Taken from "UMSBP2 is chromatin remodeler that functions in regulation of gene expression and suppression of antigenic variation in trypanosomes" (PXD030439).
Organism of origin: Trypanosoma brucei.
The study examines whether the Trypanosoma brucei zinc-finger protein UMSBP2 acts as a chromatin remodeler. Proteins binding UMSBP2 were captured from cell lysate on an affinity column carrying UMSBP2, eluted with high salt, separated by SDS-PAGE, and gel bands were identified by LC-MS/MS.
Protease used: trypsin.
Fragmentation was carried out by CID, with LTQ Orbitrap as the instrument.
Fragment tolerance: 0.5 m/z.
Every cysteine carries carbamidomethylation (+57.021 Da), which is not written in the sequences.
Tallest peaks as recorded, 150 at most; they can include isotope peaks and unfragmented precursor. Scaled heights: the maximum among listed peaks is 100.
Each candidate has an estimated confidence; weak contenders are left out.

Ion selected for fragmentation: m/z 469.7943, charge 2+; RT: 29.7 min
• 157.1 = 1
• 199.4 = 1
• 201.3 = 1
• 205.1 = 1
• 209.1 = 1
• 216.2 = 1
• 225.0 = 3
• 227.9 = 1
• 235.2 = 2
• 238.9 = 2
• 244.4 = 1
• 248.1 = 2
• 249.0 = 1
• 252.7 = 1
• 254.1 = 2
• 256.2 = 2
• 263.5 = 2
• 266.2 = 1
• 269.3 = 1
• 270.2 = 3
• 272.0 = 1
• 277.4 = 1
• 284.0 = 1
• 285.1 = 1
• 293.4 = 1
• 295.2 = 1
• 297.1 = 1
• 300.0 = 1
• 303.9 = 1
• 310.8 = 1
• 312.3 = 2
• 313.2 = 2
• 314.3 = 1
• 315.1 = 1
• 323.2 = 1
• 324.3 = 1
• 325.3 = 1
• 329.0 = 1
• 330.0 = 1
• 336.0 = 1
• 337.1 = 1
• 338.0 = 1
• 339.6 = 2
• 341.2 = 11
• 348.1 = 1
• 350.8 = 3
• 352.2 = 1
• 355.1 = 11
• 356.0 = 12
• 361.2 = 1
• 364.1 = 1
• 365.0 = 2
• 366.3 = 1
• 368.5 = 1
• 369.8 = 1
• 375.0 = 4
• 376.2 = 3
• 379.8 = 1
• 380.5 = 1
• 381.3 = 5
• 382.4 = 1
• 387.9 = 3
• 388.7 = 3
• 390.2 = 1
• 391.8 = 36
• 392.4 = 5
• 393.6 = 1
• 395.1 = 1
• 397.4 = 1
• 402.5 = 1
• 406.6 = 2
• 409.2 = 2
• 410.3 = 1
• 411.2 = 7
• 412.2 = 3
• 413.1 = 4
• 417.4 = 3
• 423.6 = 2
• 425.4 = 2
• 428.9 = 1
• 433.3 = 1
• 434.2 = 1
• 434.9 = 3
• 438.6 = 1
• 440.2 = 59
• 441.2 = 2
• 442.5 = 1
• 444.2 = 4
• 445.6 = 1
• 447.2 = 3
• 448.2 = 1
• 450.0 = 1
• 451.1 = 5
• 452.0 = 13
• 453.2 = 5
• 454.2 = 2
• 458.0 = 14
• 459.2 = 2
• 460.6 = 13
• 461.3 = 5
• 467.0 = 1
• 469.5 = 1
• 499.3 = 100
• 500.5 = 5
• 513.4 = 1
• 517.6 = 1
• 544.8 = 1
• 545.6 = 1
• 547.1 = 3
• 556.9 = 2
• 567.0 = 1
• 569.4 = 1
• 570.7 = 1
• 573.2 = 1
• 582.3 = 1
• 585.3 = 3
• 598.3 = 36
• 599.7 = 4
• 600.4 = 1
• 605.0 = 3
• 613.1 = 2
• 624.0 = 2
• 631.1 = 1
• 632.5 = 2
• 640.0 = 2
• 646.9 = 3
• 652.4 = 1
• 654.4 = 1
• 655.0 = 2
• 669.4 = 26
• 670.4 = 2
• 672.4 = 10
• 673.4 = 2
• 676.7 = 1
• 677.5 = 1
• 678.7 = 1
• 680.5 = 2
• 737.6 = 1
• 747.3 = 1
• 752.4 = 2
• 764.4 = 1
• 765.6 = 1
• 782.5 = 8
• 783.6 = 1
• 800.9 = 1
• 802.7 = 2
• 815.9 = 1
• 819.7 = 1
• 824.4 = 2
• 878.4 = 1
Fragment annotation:
499.3	y4
598.3	y5 +V
669.4	y6 +A
782.5	y7 +L
391.8	y7(2+)
341.2	b4
440.2	b5 +V
313.2	a4
460.6	p-H2O(2+)
441.2	b5 isotope
500.5	y4 isotope
670.4	y6 isotope
783.6	y7 isotope
Possible peptides:
* GVLAVPNIR (prob. 99%)
Modified residues: none
Molecular formula: C42H75N13O11
Monoisotopic mass: 937.5709 Da
Bonds covered: 4 of 8
Species: Trypanosoma brucei
Precursor neutral mass: 937.574 Da